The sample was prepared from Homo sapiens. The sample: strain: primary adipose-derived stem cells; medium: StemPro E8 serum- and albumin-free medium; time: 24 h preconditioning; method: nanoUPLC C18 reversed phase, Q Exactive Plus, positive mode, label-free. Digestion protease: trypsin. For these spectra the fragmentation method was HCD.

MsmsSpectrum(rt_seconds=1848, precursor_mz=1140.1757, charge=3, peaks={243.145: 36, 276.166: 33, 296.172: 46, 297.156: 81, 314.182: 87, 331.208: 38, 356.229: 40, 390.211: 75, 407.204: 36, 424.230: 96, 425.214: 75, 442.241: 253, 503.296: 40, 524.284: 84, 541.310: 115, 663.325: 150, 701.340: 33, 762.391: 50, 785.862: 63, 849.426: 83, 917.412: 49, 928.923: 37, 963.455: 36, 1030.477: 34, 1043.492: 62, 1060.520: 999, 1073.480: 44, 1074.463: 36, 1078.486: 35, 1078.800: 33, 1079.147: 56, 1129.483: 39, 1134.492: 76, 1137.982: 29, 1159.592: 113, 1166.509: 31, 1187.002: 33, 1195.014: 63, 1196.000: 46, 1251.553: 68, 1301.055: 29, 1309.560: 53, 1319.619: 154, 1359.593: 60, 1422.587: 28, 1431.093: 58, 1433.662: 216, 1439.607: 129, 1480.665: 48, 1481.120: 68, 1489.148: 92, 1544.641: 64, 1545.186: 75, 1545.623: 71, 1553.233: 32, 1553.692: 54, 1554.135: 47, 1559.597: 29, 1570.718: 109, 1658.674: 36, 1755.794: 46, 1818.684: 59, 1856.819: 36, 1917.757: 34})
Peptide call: ANKQVC(cam)TDINEC(cam)ETGQHNC(cam)VPNSVC(cam)INTR, probability 0.99
Mods: carbamidomethylation on C6, carbamidomethylation on C12, carbamidomethylation on C19 and carbamidomethylation on C25 | Precursor error: +3.9 ppm | Share of listed intensity explained: 82% | Bonds covered: 22 of 28 | Neutral mass: 3417.505 Da | Residues whose order the peaks leave open: A1-K3, T7-D8, C12-E13, G15-Q16, T28-R29
Peak labels: 243.15 is y4-H2O²⁺, 276.17 is y2, 296.17 is b3-H2O, 297.16 is b3-NH3, 314.18 is b3, 356.23 is int(KQV), 390.21 is y3, 424.23 is b4-H2O, 425.21 is y7²⁺, 442.24 is b4, 503.30 is y4, 524.28 is b5-NH3, 541.31 is b5, 663.33 is y5, 701.34 is b6, 762.39 is y6, 785.86 is y13²⁺, 849.43 is y7, 917.41 is b8, 928.92 is y16²⁺, 963.46 is y8, 1043.49 is y9-NH3, 1060.52 is y9, 1073.48 is y18²⁺, 1129.48 is y19-NH3²⁺, 1134.49 is parent-NH3³⁺, 1137.98 is y19²⁺, 1159.59 is y10, 1195.01 is y20²⁺, 1251.55 is y21²⁺, 1319.62 is y11, 1359.59 is y23²⁺, 1431.09 is y24-NH3²⁺, 1433.66 is y12, 1439.61 is y24²⁺, 1489.15 is y25²⁺, 1544.64 is b13-H2O, 1545.62 is b13-NH3, 1553.69 is y13-NH3, 1570.72 is y13, 1755.79 is y15, 1856.82 is y16